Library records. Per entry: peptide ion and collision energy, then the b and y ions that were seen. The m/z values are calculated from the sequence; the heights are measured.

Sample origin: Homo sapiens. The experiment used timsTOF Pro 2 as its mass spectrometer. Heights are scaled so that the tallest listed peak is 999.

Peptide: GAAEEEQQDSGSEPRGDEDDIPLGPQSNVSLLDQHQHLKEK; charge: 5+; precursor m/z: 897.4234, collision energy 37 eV
329.1456	490	b4
587.2308	395	b6
715.2893	313	b7
843.3479	259	b8
844.9576	477	y14^2+
888.4736	563	y15^2+
958.3748	504	b9
1001.0292	690	y17^2+
1029.5399	381	y18^2+
1051.9045	999	b20^2+
1086.0820	309	y19^2+
1108.4465	781	b21^2+
1134.6084	295	y20^2+
1189.4603	350	b12
1213.5149	477	b23^2+
1242.0256	418	b24^2+

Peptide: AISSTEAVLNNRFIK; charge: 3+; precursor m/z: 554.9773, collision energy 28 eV
260.1969	128	y2
396.2298	224	y6^2+
407.2653	111	y3
452.7718	83	y7^2+
537.8246	265	y9^2+
563.3664	156	y4
589.2828	160	b6
602.3458	256	y10^2+
652.8697	318	y11^2+
677.4093	90	y5
696.3857	273	y12^2+
702.3675	167	b13^2+
739.9017	999	y13^2+
791.4523	128	y6
796.4437	87	y14^2+
904.5363	132	y7
1003.6047	162	y8
1074.6418	53	y9
1203.6844	94	y10

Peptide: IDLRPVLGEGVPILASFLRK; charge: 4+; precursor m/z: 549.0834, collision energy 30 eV
229.1183	320	b2
298.1818	438	b5^2+
303.2139	239	y2
325.7029	194	y5^2+
361.2214	234	y6^2+
404.2580	108	b7^2+
416.2980	162	y3
417.7634	273	y7^2+
432.7687	49	b8^2+
497.2900	162	b9^2+
498.3035	244	b4
522.8318	815	y9^2+
525.8007	295	b10^2+
563.3664	261	y4
575.3350	256	b11^2+
595.3562	204	b5
600.8768	256	y11^2+
650.3984	509	y5
665.3981	268	y12^2+
680.4034	199	b13^2+
693.9088	263	y13^2+
694.4246	999	b6
721.4355	436	y6
750.4509	224	y14^2+
807.5087	204	b7
834.5196	440	y7
864.5302	194	b8
889.5142	249	b17^2+
926.5620	113	y17^2+
947.6036	239	y8
993.5728	249	b9
1044.6564	672	y9
1050.5942	293	b10
1149.6626	145	b11
1246.7155	135	b12
1359.7994	160	b13

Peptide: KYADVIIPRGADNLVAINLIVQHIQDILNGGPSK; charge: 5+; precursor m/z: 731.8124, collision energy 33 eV
363.2027	670	b3
445.2405	513	y5
478.2296	508	b4
559.2834	378	y6
650.3564	54	b12^2+
672.3675	551	y7
690.3821	616	b6
707.3779	875	b13^2+
753.4072	680	y14^2+
763.9199	929	b14^2+
785.4516	200	y8
803.4662	243	b7
809.9492	610	y15^2+
813.4541	508	b15^2+
848.9727	497	b16^2+
866.4912	751	y16^2+
900.4785	330	y9
905.5147	475	b17^2+
923.5127	686	y17^2+
962.5362	416	b18^2+
980.0547	54	y18^2+
1015.5733	999	y19^2+
1019.0782	497	b19^2+
1028.5371	108	y10
1065.1075	378	y20^2+
1141.6212	173	y11
1278.6801	346	y12
1406.7386	389	y13
1618.8911	200	y15

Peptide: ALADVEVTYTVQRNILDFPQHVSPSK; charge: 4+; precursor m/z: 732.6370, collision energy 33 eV
331.1976	723	y3
371.1925	559	b4
418.2296	544	y4
440.2378	738	y8^2+
470.2609	313	b5
513.7720	701	y9^2+
517.2980	67	y5
599.3035	813	b6
627.8275	999	y11^2+
782.4155	485	y7
819.4415	649	y14^2+
879.4683	954	y8
933.0051	947	y16^2+
951.5020	320	b17^2+
962.4829	999	b9
983.5289	611	y17^2+
1026.5367	552	y9
1065.0605	574	y18^2+
1115.5844	671	y19^2+
1141.5636	432	y10
1165.1187	902	y20^2+
1229.6399	492	y21^2+

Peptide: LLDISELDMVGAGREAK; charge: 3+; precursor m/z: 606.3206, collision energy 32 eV
218.1499	184	y2
342.2024	179	b3
344.6905	175	y7^2+
455.2864	55	b4
459.7449	202	y9^2+
503.2936	89	y4
517.2584	139	y10^2+
542.3184	170	b5
560.3151	130	y5
573.8004	198	y11^2+
631.3522	132	y6
638.3217	130	y12^2+
671.3610	95	b6
681.8377	559	y13^2+
688.3737	300	y7
738.3798	236	y14^2+
784.4451	57	b7
787.4421	201	y8
795.8932	999	y15^2+
852.4352	276	y16^2+
899.4720	196	b8
918.4825	234	y9
1033.5095	239	y10
1146.5936	129	y11
1275.6361	86	y12
1362.6682	170	y13

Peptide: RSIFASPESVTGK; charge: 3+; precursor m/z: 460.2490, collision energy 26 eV
288.1686	526	b5^2+
305.1819	323	y3
357.2245	330	b3
359.1925	454	y7^2+
404.2504	184	y4
491.2824	515	y5
504.2929	176	b4
575.3300	999	b5
620.3250	101	y6
662.3621	586	b6
717.3777	886	y7
759.4148	199	b7
804.4098	188	y8
888.4574	180	b8

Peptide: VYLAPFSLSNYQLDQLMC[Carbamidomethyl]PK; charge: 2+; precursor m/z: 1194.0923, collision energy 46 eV
376.2231	91	b3
404.1962	999	y3
691.3813	561	b6
891.4975	297	b8
978.5295	330	b9
1004.4904	405	y8
1255.6357	281	b11

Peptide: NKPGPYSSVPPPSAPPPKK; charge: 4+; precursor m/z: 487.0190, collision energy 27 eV
243.1452	473	b2
340.1979	624	b3
459.7740	999	y9^2+
469.3133	387	y4
566.3661	826	y5
611.3168	855	b12^2+
724.4352	225	y7
803.4354	318	y16^2+
821.4880	358	y8
831.3995	52	b8
1015.5935	659	y10

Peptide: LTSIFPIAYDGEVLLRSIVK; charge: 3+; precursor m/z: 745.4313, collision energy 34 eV
715.4825	913	y6
828.5665	519	y7
836.9852	795	y15^2+
910.5195	865	y16^2+
1010.5775	999	y18^2+
1228.7260	637	y11

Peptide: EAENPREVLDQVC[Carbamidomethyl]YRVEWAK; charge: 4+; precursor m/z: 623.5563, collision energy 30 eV
444.1725	320	b4
463.2223	900	b8^2+
476.2560	709	y7^2+
533.2719	674	y4
556.2713	900	y8^2+
605.8055	790	y9^2+
632.3402	401	y5
669.8348	813	y10^2+
727.3483	755	y11^2+
783.8903	999	y12^2+
833.4245	52	y13^2+
897.9458	523	y14^2+
925.4374	215	b8
951.5047	244	y7
1081.5442	261	y17^2+
1111.5353	343	y8
1137.5341	325	b18^2+
1210.6038	343	y9

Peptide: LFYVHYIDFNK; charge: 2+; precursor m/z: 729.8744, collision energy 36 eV
261.1598	551	b2
636.3351	999	y5
799.3985	791	y6
823.4138	200	b6
936.4574	863	y7